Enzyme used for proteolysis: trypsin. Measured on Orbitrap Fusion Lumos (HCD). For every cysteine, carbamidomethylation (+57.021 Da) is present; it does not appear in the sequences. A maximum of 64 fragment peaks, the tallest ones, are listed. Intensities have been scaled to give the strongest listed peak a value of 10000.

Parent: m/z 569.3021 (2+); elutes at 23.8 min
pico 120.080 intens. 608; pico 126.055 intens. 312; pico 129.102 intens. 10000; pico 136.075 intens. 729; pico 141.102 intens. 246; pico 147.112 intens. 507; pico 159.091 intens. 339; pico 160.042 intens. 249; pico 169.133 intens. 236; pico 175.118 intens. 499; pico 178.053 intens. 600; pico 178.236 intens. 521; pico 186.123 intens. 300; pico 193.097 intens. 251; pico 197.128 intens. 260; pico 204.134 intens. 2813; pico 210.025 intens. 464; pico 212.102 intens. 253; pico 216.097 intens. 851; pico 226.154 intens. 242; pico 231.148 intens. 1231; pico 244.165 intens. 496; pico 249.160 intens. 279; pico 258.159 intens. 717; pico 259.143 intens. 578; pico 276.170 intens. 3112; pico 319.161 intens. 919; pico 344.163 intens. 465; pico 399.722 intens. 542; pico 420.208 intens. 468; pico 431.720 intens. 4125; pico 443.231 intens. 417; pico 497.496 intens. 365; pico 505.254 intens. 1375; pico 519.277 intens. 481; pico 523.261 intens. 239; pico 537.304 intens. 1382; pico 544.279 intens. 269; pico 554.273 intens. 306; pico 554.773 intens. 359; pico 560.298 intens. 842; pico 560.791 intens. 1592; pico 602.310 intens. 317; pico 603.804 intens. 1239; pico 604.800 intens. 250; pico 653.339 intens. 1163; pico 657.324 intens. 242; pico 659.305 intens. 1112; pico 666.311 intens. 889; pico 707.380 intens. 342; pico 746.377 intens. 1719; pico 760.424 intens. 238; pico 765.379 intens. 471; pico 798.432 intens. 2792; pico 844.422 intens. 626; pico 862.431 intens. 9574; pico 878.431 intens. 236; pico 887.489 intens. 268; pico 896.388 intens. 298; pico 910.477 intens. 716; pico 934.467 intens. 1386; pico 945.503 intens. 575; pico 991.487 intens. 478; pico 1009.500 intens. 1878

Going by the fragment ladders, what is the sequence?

Taking the precursor at m/z 569.3021 with its charge of 2+, we get a neutral mass of 1136.590 Da.

The y-ion series, read from the C-terminus, with a start of 19.018 (water plus a proton):
y1 147.112: +128.094 = K
y2 204.134: +57.022 = G
y3 319.161: +115.027 = tentatively D
y4 420.208: +101.047 = T
y5 519.277: +99.069 = V
y6 666.311: +147.034 = M(+15.99)
y7 765.379: +99.068 = V
y8 862.431: +97.052 = P
y9 1009.500: +147.069 = F
MH+ exceeds the last y ion by 128.10, corresponding to K

Starting from a proton (1.007), the b series reads from the N-terminus:
b2 276.170: +275.163 = a gap consistent with F + K
b? 934.467: +658.297 = a gap (residues unknown)
b? 991.487: +57.020 = G
Whole peptide (MH+, less water) minus the last b ion: 128.10 = K

From these steps alone: KFPVM[Oxidation]VT<115.027>GK.

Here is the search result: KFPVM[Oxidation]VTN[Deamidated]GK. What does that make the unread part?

- N[Deamidated]: calculated 115.027, observed 115.027
The peptide's calculated mass is 1136.590 Da.

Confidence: almost certain
What each peak is: 120.080 -> immonium F; 129.102 -> y1-H2O+; 147.112 -> y1+; 169.133 -> int(PV-CO); 186.123 -> y2-H2O+; 197.128 -> int(PV); 204.134 -> y2+; 258.159 -> b2-H2O+; 259.143 -> b2-NH3+; 276.170 -> b2+; 319.161 -> y3+; 344.163 -> int(PVM[Oxidation]); 399.722 -> y8-CH4SO++; 420.208 -> y4+; 431.720 -> y8++; 443.231 -> int(PVM[Oxidation]V); 505.254 -> y9++; 519.277 -> y5+; 537.304 -> p-CH4SO++; 544.279 -> int(PVM[Oxidation]VT); 560.298 -> p-H2O++; 560.791 -> p-NH3++; 602.310 -> y6-CH4SO+; 659.305 -> int(PVM[Oxidation]VTN[Deamidated]); 666.311 -> y6+; 765.379 -> y7+; 798.432 -> y8-CH4SO+; 844.422 -> y8-H2O+; 862.431 -> y8+; 934.467 -> b8+; 945.503 -> y9-CH4SO+; 991.487 -> b9+; 1009.500 -> y9+